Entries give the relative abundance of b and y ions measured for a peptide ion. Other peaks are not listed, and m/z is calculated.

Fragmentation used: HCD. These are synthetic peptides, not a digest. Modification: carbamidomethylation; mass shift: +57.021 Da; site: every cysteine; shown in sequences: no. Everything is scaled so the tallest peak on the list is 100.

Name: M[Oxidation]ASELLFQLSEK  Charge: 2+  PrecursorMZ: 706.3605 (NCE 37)
147.113  24 y(1)
219.080  100 b(2)
306.112  16 b(3)
363.187  60 y(3)
435.154  12 b(4)
476.271  50 y(4)
548.238  5 b(5)
597.324  7 y(10)(2+)
604.330  22 y(5)
661.323  2 b(6)
751.398  44 y(6)
864.483  26 y(7)
977.567  12 y(8)
1106.609  6 y(9)
1193.641  9 y(10)
1264.678  2 y(11)

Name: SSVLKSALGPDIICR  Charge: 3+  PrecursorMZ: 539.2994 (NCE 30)
175.071  21 b(2)
175.119  11 y(1)
224.620  2 y(3)(2+)
274.140  19 b(3)
281.163  4 y(4)(2+)
335.150  33 y(2)
387.202  100 y(6)(2+)
415.713  26 y(7)(2+)
448.234  91 y(3)
515.319  4 b(5)
561.318  61 y(4)
602.351  4 b(6)
615.337  31 y(11)(2+)
671.879  30 y(12)(2+)
673.388  26 b(7)
676.345  91 y(5)
721.413  18 y(13)(2+)
764.929  5 y(14)(2+)
773.397  49 y(6)
786.472  17 b(8)
830.419  64 y(7)
843.493  22 b(9)
943.503  11 y(8)
1014.540  8 y(9)
1055.573  14 b(11)
1101.572  22 y(10)

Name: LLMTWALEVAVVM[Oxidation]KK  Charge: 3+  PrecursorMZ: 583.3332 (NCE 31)
147.113  8 y(1)
227.175  73 b(2)
261.159  1 y(4)(2+)
275.208  5 y(2)
310.694  2 y(5)(2+)
346.212  3 y(6)(2+)
358.216  2 b(3)
395.746  3 y(7)(2+)
422.243  14 y(3)
459.264  2 b(4)
460.268  3 y(8)(2+)
516.810  8 y(9)(2+)
521.312  18 y(4)
552.328  14 y(10)(2+)
620.380  20 y(5)
645.368  42 y(11)(2+)
691.417  39 y(6)
695.892  48 y(12)(2+)
716.380  3 b(6)
761.412  100 y(13)(2+)
790.486  27 y(7)
801.443  1 b(14)(2+)
817.954  22 y(14)(2+)
829.464  2 b(7)
919.528  37 y(8)
1032.612  28 y(9)
1103.649  24 y(10)
1289.729  3 y(11)
1390.776  2 y(12)

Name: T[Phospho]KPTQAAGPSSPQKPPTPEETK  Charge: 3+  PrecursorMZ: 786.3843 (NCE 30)
147.113  5 y(1)
248.160  16 y(2)
377.203  3 y(3)
449.729  17 y(8)(2+)
513.777  5 y(9)(2+)
603.298  15 y(5)
626.333  17 y(11)(2+)
669.849  4 y(12)(2+)
704.346  2 y(6)
761.891  7 y(14)(2+)
778.349  2 b(7)
790.402  18 y(15)(2+)
801.399  10 y(7)
825.920  16 y(16)(2+)
861.439  21 y(17)(2+)
898.452  100 y(8)
925.468  14 y(18)(2+)
926.454  5 b(18)(2+)
975.992  21 y(19)(2+)
1024.518  86 y(20)(2+)
1026.547  6 y(9)
1088.566  3 y(21)(2+)
1251.658  8 y(11)
1338.690  2 y(12)
1579.796  3 y(15)

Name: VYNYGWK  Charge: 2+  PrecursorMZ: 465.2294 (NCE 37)
147.113  88 y(1)
263.139  18 b(2)
333.192  74 y(2)
377.182  5 b(3)
390.214  100 y(3)
553.277  79 y(4)
667.320  70 y(5)
830.383  60 y(6)

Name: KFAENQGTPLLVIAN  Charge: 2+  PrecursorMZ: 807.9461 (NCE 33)
133.061  85 y(1)
204.098  100 y(2)
276.171  3 b(2)
317.182  38 y(3)
347.208  6 b(3)
388.190  1 b(7)(2+)
416.250  6 y(4)
438.714  17 b(8)(2+)
476.250  13 b(4)
487.241  35 b(9)(2+)
529.334  2 y(5)
543.783  65 b(10)(2+)
590.293  7 b(5)
600.325  61 b(11)(2+)
649.859  20 b(12)(2+)
706.401  3 b(13)(2+)
718.352  11 b(6)
739.471  6 y(7)
775.373  8 b(7)
876.421  71 b(8)
973.474  2 b(9)
1086.558  85 b(10)
1199.642  68 b(11)
1298.710  49 b(12)
1411.794  4 b(13)

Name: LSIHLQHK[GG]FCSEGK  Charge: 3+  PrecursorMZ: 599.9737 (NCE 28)
147.113  13 y(1)
201.123  17 b(2)
204.134  28 y(2)
333.177  5 y(3)
420.209  11 y(4)
451.266  12 b(4)
485.227  12 y(7)(2+)
536.307  15 b(8)(2+)
553.756  11 y(8)(2+)
564.350  8 b(5)
580.240  17 y(5)
674.327  50 y(10)(2+)
689.856  7 b(10)(2+)
692.409  7 b(6)
727.308  30 y(6)
742.857  100 y(11)(2+)
797.893  24 b(12)(2+)
799.399  47 y(12)(2+)
829.468  7 b(7)
842.915  81 y(13)(2+)
969.446  17 y(7)

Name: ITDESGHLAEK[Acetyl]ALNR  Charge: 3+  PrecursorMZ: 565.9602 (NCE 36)
175.119  12 y(1)
215.139  14 b(2)
289.162  8 y(2)
322.198  1 y(5)(2+)
402.246  11 y(3)
473.283  17 y(4)
547.309  22 y(9)(2+)
575.820  6 y(10)(2+)
619.336  17 y(11)(2+)
643.389  26 y(5)
683.857  12 y(12)(2+)
740.321  9 b(7)
741.371  32 y(13)(2+)
761.381  1 b(14)(2+)
772.431  32 y(6)
791.895  41 y(14)(2+)
843.468  100 y(7)
956.552  75 y(8)
1093.611  9 y(9)
1150.633  10 y(10)
1237.665  6 y(11)
1366.707  1 y(12)

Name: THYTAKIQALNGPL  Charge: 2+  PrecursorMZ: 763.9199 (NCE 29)
229.155  98 y(2)
239.114  100 b(2)
286.176  27 y(3)
400.219  7 y(4)
402.177  43 b(3)
503.225  11 b(4)
507.772  5 b(9)(2+)
564.314  8 b(10)(2+)
574.262  13 b(5)
649.846  5 b(12)(2+)
698.373  7 b(13)(2+)
702.357  8 b(6)
713.396  8 y(13)(2+)
815.441  10 b(7)
943.500  15 b(8)
1014.537  20 b(9)
1024.615  6 y(10)
1125.663  12 y(11)
1127.621  36 b(10)
1241.664  10 b(11)
1288.726  22 y(12)
1298.685  14 b(12)

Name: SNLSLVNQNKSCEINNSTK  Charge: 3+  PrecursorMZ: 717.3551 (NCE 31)
147.113  6 y(1)
202.082  100 b(2)
248.160  7 y(2)
315.166  19 b(3)
335.193  9 y(3)
402.198  8 b(4)
403.206  1 y(7)(2+)
449.235  7 y(4)
515.282  3 b(5)
563.278  15 y(5)
590.785  3 y(10)(2+)
614.351  2 b(6)
647.806  6 y(11)(2+)
676.362  12 y(6)
711.836  6 y(12)(2+)
768.857  43 y(13)(2+)
805.405  9 y(7)
818.391  50 y(14)(2+)
874.933  27 y(15)(2+)
918.449  68 y(16)(2+)
965.436  12 y(8)
974.991  25 y(17)(2+)
1052.468  29 y(9)
1180.563  7 y(10)
1294.606  10 y(11)
1422.664  3 y(12)
1536.707  4 y(13)